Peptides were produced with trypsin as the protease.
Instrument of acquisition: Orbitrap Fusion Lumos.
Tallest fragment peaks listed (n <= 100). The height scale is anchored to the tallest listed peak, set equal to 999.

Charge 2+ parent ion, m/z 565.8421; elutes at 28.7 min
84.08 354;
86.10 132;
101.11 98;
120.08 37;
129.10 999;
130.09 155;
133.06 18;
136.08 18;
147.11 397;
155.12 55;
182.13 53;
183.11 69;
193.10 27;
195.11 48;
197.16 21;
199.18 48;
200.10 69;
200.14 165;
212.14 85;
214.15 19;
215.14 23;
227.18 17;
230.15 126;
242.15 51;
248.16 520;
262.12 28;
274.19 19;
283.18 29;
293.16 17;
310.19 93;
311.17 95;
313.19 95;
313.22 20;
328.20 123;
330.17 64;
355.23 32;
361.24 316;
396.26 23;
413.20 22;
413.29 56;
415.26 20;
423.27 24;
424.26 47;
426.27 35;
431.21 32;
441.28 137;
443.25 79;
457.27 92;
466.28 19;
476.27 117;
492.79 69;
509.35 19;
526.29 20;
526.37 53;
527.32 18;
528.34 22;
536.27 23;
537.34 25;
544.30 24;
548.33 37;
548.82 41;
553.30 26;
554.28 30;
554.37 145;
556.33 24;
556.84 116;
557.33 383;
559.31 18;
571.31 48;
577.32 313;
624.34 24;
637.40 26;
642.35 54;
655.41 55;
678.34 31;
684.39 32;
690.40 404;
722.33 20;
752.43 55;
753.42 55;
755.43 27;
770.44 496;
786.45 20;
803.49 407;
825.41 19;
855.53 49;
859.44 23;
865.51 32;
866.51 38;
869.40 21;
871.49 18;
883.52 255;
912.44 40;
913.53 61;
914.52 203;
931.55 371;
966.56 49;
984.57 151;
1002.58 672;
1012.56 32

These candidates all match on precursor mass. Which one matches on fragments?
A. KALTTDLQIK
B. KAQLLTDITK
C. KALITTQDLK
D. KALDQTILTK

Candidate B. Matched fragment ions of the b and y series: 9 for A, 19 for B, 9 for C and 12 for D.

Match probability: 99%
Assignments:
84.08 immonium K-NH3
86.10 immonium L/I
101.11 a1
129.10 y1-H2O
130.09 y1-NH3
147.11 y1
182.13 b2-H2O
183.11 b2-NH3
199.18 internal-LL-CO
200.10 internal-AQ
200.14 b2
214.15 internal-QL-CO
215.14 internal-LT
227.18 internal-LL
230.15 y2-H2O
242.15 internal-QL
248.16 y2
310.19 b3-H2O
311.17 b3-NH3
313.19 internal-AQL
328.20 b3
330.17 internal-LTD
355.23 internal-QLL
361.24 y3
413.29 a4
423.27 b4-H2O
424.26 b4-NH3
426.27 internal-AQLL
431.21 internal-TDIT
441.28 b4
443.25 internal-LLTD
457.27 y8-H2O(2+)
466.28 y8(2+)
476.27 y4
492.79 b9(2+)
526.37 a5
537.34 b5-NH3
554.37 b5
556.84 parent-H2O(2+)
557.33 parent-NH3(2+)
559.31 y5-H2O
577.32 y5
637.40 b6-H2O
655.41 b6
690.40 y6
752.43 b7-H2O
753.42 b7-NH3
770.44 b7
803.49 y7
855.53 a8
865.51 b8-H2O
866.51 b8-NH3
883.52 b8
913.53 y8-H2O
914.52 y8-NH3
931.55 y8
966.56 b9-H2O
984.57 b9
1002.58 y9